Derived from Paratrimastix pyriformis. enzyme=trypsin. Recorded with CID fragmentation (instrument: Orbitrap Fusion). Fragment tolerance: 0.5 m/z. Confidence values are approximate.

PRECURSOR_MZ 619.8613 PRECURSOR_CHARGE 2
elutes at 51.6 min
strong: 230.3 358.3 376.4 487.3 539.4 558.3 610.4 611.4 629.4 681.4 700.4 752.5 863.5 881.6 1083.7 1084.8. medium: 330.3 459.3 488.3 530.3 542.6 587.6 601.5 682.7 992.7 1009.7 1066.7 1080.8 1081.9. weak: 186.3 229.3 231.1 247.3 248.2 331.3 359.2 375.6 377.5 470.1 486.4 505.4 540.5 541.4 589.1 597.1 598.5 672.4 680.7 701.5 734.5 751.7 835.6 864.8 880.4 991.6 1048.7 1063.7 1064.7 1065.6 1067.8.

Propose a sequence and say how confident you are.
#1 [+229.1629]-QEAAAYK[+229.1629] [very strong]

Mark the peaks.
376.4 [y1], 539.4 [y2], 610.4 [y3], 681.4 [y4], 752.5 [y5], 881.6 [y6], 358.3 [b1], 487.3 [b2], 558.3 [b3], 629.4 [b4], 700.4 [b5], 863.5 [b6], 330.3 [a1], 459.3 [a2], 530.3 [a3], 672.4 [a5], 835.6 [a6], 359.2 [b1 isotope], 377.5 [y1 isotope], 488.3 [b2 isotope], 701.5 [b5 isotope]

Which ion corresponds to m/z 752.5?
Identity of m/z 752.5: y5 - the last 5 residues (AAAYK), charge 1+.

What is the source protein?
40S ribosomal protein S6 (PAPYR_10162, A0ABQ8UC79), residues 200 to 206.